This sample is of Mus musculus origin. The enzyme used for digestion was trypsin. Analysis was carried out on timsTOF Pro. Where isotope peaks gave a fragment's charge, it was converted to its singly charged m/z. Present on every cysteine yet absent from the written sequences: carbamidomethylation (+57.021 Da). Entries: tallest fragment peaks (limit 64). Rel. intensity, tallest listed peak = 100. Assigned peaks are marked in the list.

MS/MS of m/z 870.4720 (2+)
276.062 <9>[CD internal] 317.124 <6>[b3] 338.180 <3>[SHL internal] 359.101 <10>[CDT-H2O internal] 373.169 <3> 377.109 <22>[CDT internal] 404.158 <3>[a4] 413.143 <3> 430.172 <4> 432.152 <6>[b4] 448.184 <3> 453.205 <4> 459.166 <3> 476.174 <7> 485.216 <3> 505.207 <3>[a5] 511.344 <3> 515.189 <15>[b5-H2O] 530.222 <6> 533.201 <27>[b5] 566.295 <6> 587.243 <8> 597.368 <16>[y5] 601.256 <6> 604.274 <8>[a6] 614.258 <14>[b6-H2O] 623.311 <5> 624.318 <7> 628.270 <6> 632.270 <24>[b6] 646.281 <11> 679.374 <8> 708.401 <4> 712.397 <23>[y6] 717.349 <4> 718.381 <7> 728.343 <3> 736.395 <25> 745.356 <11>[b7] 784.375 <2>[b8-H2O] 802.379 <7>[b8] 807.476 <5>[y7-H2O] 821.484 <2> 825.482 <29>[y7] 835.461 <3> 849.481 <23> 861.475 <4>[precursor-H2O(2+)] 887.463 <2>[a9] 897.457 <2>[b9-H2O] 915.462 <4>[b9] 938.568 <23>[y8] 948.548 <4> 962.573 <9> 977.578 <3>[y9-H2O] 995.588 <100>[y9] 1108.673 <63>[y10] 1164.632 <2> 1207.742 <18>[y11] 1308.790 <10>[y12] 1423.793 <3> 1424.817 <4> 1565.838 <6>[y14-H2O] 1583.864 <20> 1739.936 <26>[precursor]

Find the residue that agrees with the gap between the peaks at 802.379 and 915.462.
Peak-to-peak difference 113.083; matches leucine or isoleucine (L/I), residue mass 113.084.

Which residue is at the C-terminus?
Lysine (K)

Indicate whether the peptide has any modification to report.
No, there is none to report.

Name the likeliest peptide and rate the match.
GVCDTVLGLLDSHLIK
Confidence in the match: 0.99